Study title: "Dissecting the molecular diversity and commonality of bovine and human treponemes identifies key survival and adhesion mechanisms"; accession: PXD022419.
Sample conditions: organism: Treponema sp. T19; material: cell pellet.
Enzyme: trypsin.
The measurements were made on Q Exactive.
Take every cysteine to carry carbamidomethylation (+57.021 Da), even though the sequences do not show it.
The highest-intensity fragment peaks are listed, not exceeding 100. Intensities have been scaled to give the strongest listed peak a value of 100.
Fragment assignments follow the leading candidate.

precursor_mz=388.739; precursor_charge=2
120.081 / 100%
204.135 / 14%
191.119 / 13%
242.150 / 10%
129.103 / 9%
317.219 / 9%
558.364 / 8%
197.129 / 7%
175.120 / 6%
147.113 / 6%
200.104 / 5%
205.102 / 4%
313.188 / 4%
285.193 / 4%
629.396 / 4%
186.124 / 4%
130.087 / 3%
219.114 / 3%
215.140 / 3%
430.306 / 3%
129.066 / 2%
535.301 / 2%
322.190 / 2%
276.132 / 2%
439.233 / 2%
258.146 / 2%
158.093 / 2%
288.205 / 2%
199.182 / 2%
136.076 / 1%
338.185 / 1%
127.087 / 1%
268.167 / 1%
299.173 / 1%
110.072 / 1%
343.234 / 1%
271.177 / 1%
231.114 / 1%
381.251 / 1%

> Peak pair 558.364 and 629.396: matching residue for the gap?
The peaks are 71.032 apart, matching alanine (A) with residue mass 71.037.

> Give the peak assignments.
| m/z | ion |
|---|---|
| 120.08 | F immonium |
| 204.14 | y2 |
| 191.12 | a2 |
| 242.15 | internal GAL |
| 129.10 | y1-H2O |
| 317.22 | y3 |
| 558.36 | y6 |
| 147.11 | y1 |
| 200.10 | internal AGA |
| 313.19 | internal AGAL |
| 629.40 | y7 |
| 186.12 | y2-H2O |
| 130.09 | y1-NH3 |
| 219.11 | b2 |
| 430.31 | y4 |
| 129.07 | internal AG |
| 276.13 | b3 |

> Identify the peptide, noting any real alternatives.
FAGALLGK
Estimated probability: 99%

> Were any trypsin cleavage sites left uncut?
None were missed.